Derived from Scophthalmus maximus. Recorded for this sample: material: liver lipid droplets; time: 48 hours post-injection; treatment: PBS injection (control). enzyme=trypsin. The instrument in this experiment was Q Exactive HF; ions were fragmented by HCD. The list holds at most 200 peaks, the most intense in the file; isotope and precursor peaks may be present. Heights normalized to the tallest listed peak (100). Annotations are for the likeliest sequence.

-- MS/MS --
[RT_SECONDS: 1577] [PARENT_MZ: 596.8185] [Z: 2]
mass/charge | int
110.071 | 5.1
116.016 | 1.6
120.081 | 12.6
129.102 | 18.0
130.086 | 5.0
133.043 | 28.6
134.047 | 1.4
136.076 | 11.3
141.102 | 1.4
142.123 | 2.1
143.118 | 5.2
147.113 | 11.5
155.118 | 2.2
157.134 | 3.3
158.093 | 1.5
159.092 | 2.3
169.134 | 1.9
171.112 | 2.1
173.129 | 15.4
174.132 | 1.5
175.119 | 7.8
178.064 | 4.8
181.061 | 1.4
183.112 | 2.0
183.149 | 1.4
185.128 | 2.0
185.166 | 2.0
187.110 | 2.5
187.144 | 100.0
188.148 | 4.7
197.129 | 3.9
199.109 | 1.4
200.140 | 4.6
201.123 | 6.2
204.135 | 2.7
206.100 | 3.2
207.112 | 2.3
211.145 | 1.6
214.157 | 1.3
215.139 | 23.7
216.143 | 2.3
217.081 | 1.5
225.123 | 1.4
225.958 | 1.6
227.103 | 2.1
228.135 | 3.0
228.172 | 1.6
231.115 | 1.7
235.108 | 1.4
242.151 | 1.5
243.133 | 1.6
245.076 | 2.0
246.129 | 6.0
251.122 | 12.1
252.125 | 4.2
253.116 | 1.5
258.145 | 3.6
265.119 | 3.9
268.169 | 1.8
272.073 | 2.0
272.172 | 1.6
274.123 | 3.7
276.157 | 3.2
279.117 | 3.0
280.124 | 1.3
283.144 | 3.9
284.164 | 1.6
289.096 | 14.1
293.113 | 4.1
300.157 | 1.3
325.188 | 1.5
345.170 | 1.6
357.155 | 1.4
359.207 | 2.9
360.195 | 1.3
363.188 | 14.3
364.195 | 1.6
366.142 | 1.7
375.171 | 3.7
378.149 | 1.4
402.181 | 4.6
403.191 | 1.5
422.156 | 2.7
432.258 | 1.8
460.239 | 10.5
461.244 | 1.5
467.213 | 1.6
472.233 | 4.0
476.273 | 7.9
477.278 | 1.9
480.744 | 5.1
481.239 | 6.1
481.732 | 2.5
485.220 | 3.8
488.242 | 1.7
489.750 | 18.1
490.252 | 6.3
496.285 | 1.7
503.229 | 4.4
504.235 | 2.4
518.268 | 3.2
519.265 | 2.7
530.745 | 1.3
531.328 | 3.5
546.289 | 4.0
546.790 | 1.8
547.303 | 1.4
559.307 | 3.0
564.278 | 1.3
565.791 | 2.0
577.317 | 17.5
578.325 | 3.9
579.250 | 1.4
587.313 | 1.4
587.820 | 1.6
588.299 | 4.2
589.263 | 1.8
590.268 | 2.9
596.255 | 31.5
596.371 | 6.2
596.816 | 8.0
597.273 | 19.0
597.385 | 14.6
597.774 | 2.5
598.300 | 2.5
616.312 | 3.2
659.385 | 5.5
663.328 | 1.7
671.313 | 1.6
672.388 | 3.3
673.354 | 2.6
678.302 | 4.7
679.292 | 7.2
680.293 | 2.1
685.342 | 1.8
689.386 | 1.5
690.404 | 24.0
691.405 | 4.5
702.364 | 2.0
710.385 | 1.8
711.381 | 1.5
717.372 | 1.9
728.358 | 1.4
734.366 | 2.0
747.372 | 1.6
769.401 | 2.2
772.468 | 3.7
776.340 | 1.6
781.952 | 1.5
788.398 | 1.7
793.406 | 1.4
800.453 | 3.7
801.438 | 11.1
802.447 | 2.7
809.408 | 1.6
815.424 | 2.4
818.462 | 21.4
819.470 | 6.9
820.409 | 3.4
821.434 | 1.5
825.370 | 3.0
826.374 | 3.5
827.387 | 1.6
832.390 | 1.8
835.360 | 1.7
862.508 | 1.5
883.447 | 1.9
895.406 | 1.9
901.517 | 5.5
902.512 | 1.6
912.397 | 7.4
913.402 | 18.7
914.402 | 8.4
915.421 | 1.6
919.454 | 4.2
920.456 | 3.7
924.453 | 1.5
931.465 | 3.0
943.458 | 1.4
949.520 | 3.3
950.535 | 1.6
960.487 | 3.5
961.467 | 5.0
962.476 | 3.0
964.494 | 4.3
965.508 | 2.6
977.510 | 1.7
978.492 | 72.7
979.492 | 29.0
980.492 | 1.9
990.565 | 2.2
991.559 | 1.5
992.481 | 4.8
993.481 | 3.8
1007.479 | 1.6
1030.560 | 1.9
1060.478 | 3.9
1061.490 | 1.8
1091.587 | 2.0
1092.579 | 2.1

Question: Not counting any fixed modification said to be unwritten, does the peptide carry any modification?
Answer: Yes, the peptide carries carbamidomethylation on C3.

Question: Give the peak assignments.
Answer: y1-H2O = 129.102, y1-NH3 = 130.086, imm C(cam) = 133.043, imm C(cam) iso1 = 134.047, y1 = 147.113, internal-LS-CO = 173.129, internal-LS-CO iso1 = 174.132, internal-LS-H2O = 183.112, a2 = 187.144, a2 iso1 = 188.148, b2-H2O = 197.129, internal-LS = 201.123, internal-QL-CO = 214.157, b2 = 215.139, b2 iso1 = 216.143, internal-SE = 217.081, internal-QL = 242.151, internal-LC(cam)-CO = 246.129, y2-H2O = 258.145, internal-LC(cam) = 274.123, y2 = 276.157, internal-C(cam)Q = 289.096, b3-H2O = 357.155, y3 = 363.188, b3 = 375.171, internal-LC(cam)Q = 402.181, y4 = 476.273, y4 iso1 = 477.278, y8-H2O²⁺ = 480.744, y8-NH3²⁺ = 481.239, b4-H2O = 485.220, y8²⁺ = 489.750, y8²⁺ iso1 = 490.252, b4 = 503.229, b4 iso1 = 504.235, y9²⁺ = 546.289, y9²⁺ iso1 = 546.790, y5-H2O = 559.307, y5 = 577.317, y5 iso1 = 578.325, parent-NH3²⁺ = 588.299, parent²⁺ = 596.816, b5 = 616.312, y6-H2O = 672.388, y6 = 690.404, y6 iso1 = 691.405, y7-H2O = 800.453, y7-NH3 = 801.438, y7-NH3 iso1 = 802.447, y7 = 818.462, y7 iso1 = 819.470, y8-H2O = 960.487, y8-NH3 = 961.467, y8-NH3 iso1 = 962.476, y8 = 978.492, y8 iso1 = 979.492, y8 iso2 = 980.492, y9 = 1091.587

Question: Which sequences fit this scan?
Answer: TLC(cam)QLTLSEK - 0.99

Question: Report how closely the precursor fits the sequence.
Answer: The calculated m/z is 596.8157, so the error is +4.6 ppm.